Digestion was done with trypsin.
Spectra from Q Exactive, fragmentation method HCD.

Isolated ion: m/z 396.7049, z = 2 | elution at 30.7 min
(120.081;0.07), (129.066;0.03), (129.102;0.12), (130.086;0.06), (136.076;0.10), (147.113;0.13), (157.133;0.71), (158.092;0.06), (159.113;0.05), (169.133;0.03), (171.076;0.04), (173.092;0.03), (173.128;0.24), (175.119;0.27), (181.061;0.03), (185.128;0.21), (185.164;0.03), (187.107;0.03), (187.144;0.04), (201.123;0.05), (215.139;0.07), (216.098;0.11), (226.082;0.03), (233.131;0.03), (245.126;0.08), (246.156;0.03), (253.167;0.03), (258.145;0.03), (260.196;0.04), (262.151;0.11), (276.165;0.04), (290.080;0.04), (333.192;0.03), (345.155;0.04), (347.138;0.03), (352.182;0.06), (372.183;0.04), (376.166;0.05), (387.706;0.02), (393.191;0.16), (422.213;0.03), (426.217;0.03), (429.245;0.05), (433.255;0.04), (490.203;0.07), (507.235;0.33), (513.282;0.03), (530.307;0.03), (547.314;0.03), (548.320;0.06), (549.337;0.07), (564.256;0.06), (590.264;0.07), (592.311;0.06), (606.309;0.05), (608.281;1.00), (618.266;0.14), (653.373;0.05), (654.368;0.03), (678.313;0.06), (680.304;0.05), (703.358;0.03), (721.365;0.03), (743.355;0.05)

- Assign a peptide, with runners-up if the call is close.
  ALTNMSR [99%]

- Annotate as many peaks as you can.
  175.119 y1; 262.151 y2; 393.191 y3; 507.235 y4; 608.281 y5; 721.365 y6; 185.128 b2; 158.092 y1-NH3; 245.126 y2-NH3; 376.166 y3-NH3; 490.203 y4-NH3; 703.358 y6-H2O; 352.182 y6-H2O++; 157.133 a2; 187.144 int(LT-CO); 215.139 int(LT); 216.098 int(TN); 347.138 int(TNM)

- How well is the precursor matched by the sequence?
  theoretical_mz=396.7053; error=-0.9 ppm.